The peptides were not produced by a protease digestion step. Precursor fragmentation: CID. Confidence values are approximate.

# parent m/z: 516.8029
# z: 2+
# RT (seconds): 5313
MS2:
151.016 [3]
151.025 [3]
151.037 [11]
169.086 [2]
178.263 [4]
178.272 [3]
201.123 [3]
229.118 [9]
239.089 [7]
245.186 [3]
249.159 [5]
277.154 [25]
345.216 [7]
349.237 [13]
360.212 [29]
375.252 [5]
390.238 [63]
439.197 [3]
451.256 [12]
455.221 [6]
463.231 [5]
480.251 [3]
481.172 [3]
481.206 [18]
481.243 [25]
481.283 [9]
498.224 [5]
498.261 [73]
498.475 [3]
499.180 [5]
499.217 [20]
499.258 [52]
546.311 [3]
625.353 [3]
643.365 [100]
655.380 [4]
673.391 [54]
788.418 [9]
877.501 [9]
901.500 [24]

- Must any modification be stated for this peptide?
  None to report.

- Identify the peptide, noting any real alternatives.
  1) LYIPSVDLL (99%)

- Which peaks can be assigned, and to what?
  y6	643.365
b3	390.238
b6	673.391
y3	360.212
b2	277.154
b8	901.500
internal DL	229.118
b7	788.418
a2	249.159
b6-H2O	655.380
internal DL-CO	201.123
y5	546.311
y2	245.186
y6-H2O	625.353